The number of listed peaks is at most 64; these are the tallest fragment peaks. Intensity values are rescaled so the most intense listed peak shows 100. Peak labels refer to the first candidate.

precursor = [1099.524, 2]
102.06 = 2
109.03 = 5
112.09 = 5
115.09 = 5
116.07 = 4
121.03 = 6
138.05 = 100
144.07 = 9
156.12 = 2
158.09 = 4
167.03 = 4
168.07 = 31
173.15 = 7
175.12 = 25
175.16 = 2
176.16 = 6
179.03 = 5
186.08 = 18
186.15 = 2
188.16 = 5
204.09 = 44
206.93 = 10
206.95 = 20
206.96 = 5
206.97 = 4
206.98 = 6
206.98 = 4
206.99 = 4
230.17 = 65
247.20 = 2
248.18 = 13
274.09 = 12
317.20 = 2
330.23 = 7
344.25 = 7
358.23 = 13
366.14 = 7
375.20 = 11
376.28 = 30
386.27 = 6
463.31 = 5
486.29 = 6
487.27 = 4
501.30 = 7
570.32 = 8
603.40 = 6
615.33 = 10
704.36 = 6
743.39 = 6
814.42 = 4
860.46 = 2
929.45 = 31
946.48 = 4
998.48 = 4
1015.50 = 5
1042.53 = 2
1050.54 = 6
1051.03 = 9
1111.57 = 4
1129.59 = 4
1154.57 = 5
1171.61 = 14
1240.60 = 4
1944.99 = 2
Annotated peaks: {"y1 +R": 175.12, "y3 +AE": 375.20, "y6 +SLE": 704.36, "y7 +R": 860.46, "b1 +[+229.1629]-Q": 358.23, "b2 +Q": 486.29, "b3 +E": 615.33, "b4 +Q": 743.39, "b5 +A": 814.42, "b6 +D": 929.45, "y1-NH3": 158.09, "y10-H3PO4": 1171.61, "b7-H3PO4": 998.48, "b9-H3PO4": 1240.60, "a1": 330.23, "p-H3PO4²⁺": 1050.54, "E immonium": 102.06, "R-NH3 immonium": 112.09, "cleaved tag": 230.17, "p-H3PO4²⁺ isotope": 1051.03}
Matches: {"[+229.1629]-QQEQADS[+79.9663]LERSLEAER": 0.80, "[+229.1629]-QQEQADSLERS[+79.9663]LEAER": 0.05}
Too few site-determining ions to place the modification firmly.
Source protein: Nuclear mitotic apparatus protein 1 (NUMA1, Q14980) | Precursor neutral mass: 2197.033 Da

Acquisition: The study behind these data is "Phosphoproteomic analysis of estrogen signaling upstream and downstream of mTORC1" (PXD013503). Sample origin: Homo sapiens. Conditions of this sample: strain: MCF-7; material: cells; mixed conditions: estrogen; estrogen plus rapamycin. Acquired on Q Exactive.